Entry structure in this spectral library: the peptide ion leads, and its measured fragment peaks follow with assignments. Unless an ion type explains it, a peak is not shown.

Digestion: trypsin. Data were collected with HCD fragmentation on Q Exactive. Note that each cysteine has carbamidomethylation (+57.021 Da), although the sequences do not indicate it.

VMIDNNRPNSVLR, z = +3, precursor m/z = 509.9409
112.087; 4.04 (immonium R-NH3)
175.119; 36.25 (y1)
201.123; 6.40 (internal-ID-CO)
203.121; 57.62 (a2)
229.118; 3.93 (internal-ID)
231.116; 18.27 (b2)
271.177; 3.88 (y2-NH3)
288.202; 3.20 (y2)
478.275; 4.67 (y8++)
526.780; 7.73 (y9-NH3++)
535.296; 54.98 (y9++)
584.295; 6.45 (y10-NH3++)
592.809; 45.21 (y10++)
640.838; 7.83 (y11-NH3++)
649.351; 100.00 (y11++)
685.399; 25.02 (y6)
706.358; 4.15 (y12-NH3++)
714.870; 41.85 (y12++)
1167.587; 4.06 (y10-NH3)
Probability correct: 99%

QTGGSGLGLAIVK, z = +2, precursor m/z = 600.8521
129.102; 55.29 (y1-H2O)
130.086; 45.69 (y1-NH3)
147.113; 100.00 (y1)
157.134; 11.95 (internal-LA-CO)
184.072; 17.49 (internal-GGS-H2O)
185.129; 11.52 (internal-LA)
202.084; 13.99 (internal-GGS)
202.117; 28.13 (a2)
212.103; 35.99 (b2-H2O)
213.086; 21.17 (b2-NH3)
228.170; 13.26 (y2-H2O)
230.114; 20.38 (b2)
242.149; 27.37 (internal-GLA)
246.181; 83.72 (y2)
270.108; 15.78 (b3-NH3)
327.128; 39.59 (b4-NH3)
341.218; 14.16 (internal-GLGL)
355.233; 24.98 (internal-LGLA)
359.265; 26.18 (y3)
430.303; 39.59 (y4)
471.180; 12.69 (b6-NH3)
543.384; 12.76 (y5)
591.846; 57.07 (prec-H2O++)
640.304; 25.29 (b8-H2O)
641.293; 18.55 (b8-NH3)
713.491; 22.36 (y7)
753.384; 20.53 (b9-H2O)
770.512; 58.04 (y8)
824.424; 66.34 (b10-H2O)
857.538; 17.46 (y9)
914.565; 19.47 (y10)
937.512; 31.65 (b11-H2O)
971.579; 56.71 (y11)
1036.587; 13.47 (b12-H2O)
1072.622; 11.35 (y12)
Probability correct: 99%